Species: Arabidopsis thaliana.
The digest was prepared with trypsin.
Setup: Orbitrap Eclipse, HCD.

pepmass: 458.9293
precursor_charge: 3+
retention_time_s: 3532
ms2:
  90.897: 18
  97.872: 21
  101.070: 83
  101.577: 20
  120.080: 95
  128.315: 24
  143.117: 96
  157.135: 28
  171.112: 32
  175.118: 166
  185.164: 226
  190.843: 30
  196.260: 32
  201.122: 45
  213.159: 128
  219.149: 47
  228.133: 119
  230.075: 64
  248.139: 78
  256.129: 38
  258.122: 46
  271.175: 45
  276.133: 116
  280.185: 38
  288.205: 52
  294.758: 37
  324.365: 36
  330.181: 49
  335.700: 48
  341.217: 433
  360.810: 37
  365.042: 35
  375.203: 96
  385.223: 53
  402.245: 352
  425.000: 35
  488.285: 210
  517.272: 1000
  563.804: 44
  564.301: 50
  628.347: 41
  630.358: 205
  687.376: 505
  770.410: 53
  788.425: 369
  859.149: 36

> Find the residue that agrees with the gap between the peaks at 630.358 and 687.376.
Delta = 57.018; match: glycine (G) (residue mass 57.021).

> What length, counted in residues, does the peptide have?
Peptide length = 12 residues.

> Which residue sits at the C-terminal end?
Arginine (R).

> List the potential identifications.
LVQFVTGIDNIR
Match probability: 99%
Competing matches: -

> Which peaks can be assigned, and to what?
immonium Q (101.07), immonium F (120.08), int. GI-CO (143.12), int. GI (171.11), y1 (175.12), a2 (185.16), int. VT (201.12), b2 (213.16), int. VQ (228.13), int. DN (230.08), int. QF-CO (248.14), y2-NH3 (271.18), int. QF (276.13), y2 (288.21), b3 (341.22), int. VQF (375.20), y3-NH3 (385.22), y3 (402.25), b4 (488.29), y4 (517.27), y5 (630.36), y6 (687.38), y7-H2O (770.41), y7 (788.43)

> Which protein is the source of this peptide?
Asparagine--tRNA ligase, chloroplastic/mitochondrial (SYNO, O48593), residues 542 to 553 (not unique: other genes encoding it, 5).

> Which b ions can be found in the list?
b2, b3 and b4.

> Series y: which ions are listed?
y1, y2, y3, y4, y5, y6 and y7.